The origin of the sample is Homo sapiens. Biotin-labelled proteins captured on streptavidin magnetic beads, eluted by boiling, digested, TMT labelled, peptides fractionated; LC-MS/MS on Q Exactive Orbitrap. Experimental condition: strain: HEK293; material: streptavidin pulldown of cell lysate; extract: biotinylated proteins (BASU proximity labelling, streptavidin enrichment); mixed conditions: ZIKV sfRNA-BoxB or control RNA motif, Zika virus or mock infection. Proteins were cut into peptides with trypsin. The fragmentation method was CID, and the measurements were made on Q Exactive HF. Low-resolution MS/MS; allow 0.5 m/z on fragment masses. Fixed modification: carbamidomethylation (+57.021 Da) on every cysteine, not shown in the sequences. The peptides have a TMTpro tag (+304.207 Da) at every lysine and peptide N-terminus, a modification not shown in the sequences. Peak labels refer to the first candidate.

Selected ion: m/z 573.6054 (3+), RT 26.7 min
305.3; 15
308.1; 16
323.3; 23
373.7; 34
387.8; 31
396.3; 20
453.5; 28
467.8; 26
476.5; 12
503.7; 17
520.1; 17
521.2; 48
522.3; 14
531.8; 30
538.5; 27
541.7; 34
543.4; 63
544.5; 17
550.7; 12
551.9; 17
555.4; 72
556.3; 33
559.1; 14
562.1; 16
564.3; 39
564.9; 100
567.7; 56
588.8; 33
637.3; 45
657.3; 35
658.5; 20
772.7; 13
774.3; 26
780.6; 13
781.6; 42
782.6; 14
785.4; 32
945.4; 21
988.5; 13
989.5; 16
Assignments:
| m/z | ion |
|---|---|
| 543.4 | y5 |
| 657.3 | y6 |
| 785.4 | y7 |
| 945.4 | y8 |
| 541.7 | y9^2+ |
| 453.5 | y11^3+ |
| 774.3 | b4 |
| 387.8 | b4^2+ |
| 467.8 | b5^2+ |
| 531.8 | b6^2+ |
| 588.8 | b7^2+ |
| 637.3 | b3 or b8^2+ |
| 567.7 | p-H2O^3+ |
| 544.5 | y5 13C |
Ranked matches:
  GCDHCQNPTAVR: 99%
Modified residues: only the fixed ones
Molecular formula: C62[13C]7H112N22[15N]2O23S2
Intensity explained: 41%
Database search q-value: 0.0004
Protein: ATP-dependent DNA helicase Q5 (RECQL5, O94762)
Organism: Homo sapiens